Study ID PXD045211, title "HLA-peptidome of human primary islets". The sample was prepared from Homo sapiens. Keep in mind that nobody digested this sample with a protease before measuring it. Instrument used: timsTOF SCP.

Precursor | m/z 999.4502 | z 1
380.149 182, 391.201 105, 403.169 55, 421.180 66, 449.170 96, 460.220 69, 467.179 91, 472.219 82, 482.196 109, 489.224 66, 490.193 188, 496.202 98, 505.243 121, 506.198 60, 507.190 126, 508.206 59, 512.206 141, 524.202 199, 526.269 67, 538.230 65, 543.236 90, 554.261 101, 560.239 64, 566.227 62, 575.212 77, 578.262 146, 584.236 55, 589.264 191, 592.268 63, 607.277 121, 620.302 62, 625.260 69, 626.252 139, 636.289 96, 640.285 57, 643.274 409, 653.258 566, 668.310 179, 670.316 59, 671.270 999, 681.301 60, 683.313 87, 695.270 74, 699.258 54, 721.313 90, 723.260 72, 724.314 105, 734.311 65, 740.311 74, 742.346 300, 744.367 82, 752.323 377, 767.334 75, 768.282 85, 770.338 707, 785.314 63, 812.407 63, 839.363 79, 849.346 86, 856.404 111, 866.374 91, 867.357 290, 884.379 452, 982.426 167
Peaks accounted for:
620.302,y6
380.149,b3
467.179,b4
524.202,b5
671.270,b6
770.338,b7
884.379,b8
449.170,b4-H2O
506.198,b5-H2O
653.258,b6-H2O
752.323,b7-H2O
866.374,b8-H2O
867.357,b8-NH3
496.202,a5
643.274,a6
742.346,a7
982.426,precursor-NH3
391.201,SGFV internal
Proposed peptide: SEYSGFVNP - very strong, 99%
PTMs: none
Elemental formula: C45H62N10O16
Monoisotopic mass: 998.4345 Da
Precursor error: +8.4 ppm
Intensity explained: 56%
Cleavages seen: 6 of 8
From protein: AP-1 complex-associated regulatory protein (AP1AR, Q63HQ0)
Species: Homo sapiens
Order not fixed by the main ion series: S1-Y3